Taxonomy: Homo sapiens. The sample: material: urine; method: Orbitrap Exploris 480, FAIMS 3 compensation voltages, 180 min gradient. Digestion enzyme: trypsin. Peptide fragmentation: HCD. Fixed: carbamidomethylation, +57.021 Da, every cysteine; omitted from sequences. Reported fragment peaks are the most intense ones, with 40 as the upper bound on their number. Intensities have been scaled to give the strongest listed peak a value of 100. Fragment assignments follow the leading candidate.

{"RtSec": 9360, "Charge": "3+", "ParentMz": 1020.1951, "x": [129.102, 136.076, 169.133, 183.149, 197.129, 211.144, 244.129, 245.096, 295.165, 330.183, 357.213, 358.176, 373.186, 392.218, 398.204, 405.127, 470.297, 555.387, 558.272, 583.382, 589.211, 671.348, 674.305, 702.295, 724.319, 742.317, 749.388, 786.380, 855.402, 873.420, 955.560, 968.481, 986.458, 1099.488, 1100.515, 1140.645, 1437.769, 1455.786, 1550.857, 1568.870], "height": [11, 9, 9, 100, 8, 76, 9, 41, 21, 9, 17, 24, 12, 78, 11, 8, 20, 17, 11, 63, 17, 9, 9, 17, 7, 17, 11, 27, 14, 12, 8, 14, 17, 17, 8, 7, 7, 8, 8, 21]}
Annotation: 295.165 = y2 +LY | 392.218 = y3 +P | 749.388 = y6 +PM[Oxidation]I | 244.129 = b2 +KD | 357.213 = b3 +I | 470.297 = b4 +L | 583.382 = b5 +L | 955.560 = b8 +PFQ | 1140.645 = b10 +GQ | 1455.786 = b13 +LDS | 1568.870 = b14 +I | 1437.769 = b13-H2O | 1550.857 = b14-H2O | 555.387 = a5 | 373.186 = int. PFQ | 398.204 = int. PVSN | 405.127 = int. CPM[Oxidation] | 589.211 = int. PSCPM[Oxidation] | 671.348 = int. PFQGQL | 702.295 = int. PSCPM[Oxidation]I | 136.076 = imm Y
Peptide call: KDILLPFQGQLDSIPVSNPSCPM[Oxidation]IPLY
Confidence: moderate
Other contenders: KDILLPFQGQLDSIPVSNPSCP[Oxidation]MIPLY (very low)